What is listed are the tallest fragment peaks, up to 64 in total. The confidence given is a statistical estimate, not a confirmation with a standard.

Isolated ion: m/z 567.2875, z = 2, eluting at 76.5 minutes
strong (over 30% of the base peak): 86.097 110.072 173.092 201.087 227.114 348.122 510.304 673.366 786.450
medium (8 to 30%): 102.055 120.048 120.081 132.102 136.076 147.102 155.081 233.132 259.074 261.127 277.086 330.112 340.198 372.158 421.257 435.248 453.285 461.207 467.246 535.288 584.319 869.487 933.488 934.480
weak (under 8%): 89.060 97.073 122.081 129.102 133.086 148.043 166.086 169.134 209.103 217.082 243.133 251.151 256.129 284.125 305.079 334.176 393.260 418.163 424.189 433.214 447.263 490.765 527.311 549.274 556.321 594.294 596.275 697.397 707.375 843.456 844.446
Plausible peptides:
1) AEM(+15.99)LYGLIHA, very high
Molecular formula: C51H80N12O15S
Calculated monoisotopic mass: 1132.5587 Da
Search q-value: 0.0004
Source protein: Casein kinase II subunit beta (CSNK2B, P67870)
Organism: Homo sapiens
Identified fragments: 227.114 (y(2)) | 673.366 (y(6)) | 510.304 (y(5)) | 348.122 (b(3)) | 201.087 (b(2)) | 173.092 (a(2)) | 786.450 (y(7)) | 110.072 (imm. H) | 86.097 (imm. L/I) | 233.132 (M(+15.99)L-CO internal) | 340.198 (y(3)) | 933.488 (y(8)) | 435.248 (y(8)-CH4SO^2) | 535.288 (precursor-CH4SO^2) | 261.127 (M(+15.99)L internal) | 467.246 (y(8)^2) | 102.055 (imm. E) | 869.487 (y(8)-CH4SO) | 136.076 (imm. Y) | 277.086 (EM(+15.99) internal) | 461.207 (b(4)) | 421.257 (GLIH internal) | 259.074 (EM(+15.99)-H2O internal) | 330.112 (b(3)-H2O) | 453.285 (y(4)) | 424.189 (M(+15.99)LY internal) | 334.176 (LYG internal) | 284.125 (b(3)-CH4SO) | 209.103 (y(2)-H2O) | 251.151 (IH internal) | 433.214 (a(4)) | 843.456 (b(8)-CH4SO) | 447.263 (LYGL internal)

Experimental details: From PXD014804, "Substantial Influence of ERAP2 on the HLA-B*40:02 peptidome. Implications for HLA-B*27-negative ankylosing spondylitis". The sample was obtained from Homo sapiens. Sample details: strain: HMy2.C1R transfected with HLA-B*40:02; material: B lymphoblastoid cells; extract: HLA class I-bound peptides (W6/32 immunoaffinity, acid elution). No protease was added before measurement. These are HCD spectra acquired on Q Exactive.